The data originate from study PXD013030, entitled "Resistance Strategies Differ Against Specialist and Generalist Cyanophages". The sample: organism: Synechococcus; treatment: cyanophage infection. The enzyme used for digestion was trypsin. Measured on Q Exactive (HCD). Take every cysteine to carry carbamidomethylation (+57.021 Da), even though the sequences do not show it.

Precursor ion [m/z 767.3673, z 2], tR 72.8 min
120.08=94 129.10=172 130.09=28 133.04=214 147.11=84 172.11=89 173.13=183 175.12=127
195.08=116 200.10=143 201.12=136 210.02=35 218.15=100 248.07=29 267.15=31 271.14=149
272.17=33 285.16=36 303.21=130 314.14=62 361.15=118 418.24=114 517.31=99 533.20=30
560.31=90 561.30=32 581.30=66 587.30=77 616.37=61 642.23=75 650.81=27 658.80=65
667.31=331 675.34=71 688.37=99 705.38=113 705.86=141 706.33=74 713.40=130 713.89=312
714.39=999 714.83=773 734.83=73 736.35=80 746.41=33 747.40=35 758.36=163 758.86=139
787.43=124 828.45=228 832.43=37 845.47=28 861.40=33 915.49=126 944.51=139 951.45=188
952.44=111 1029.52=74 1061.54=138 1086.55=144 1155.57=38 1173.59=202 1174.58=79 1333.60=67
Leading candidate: SLCSGNSPDVVDRK [99%]
Elemental formula: C61H104N20O24S
Calculated mass: 1532.7253 Da
Error: -3.4 ppm
Intensity explained: 39%
Bonds covered: 11 of 13
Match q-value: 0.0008
Peptide ends: one end was not made by the enzyme
Order not fixed by the main ion series: S1-L2, P8-D9
Labelled peaks: 129.10 (y1-H2O); 130.09 (y1-NH3); 133.04 (imm(C(cam))); 147.11 (y1); 173.13 (a2); 201.12 (b2); 248.07 (internal CS); 303.21 (y2); 361.15 (b3); 418.24 (y3); 517.31 (y4); 587.30 (y11(2+)); 616.37 (y5); 658.80 (y12-NH3(2+)); 667.31 (y12(2+)); 713.40 (y6-H2O); 758.36 (p-H2O(2+)); 758.86 (p-NH3(2+)); 828.45 (y7); 915.49 (y8); 1029.52 (y9); 1086.55 (y10); 1155.57 (y11-H2O); 1173.59 (y11); 1333.60 (y12)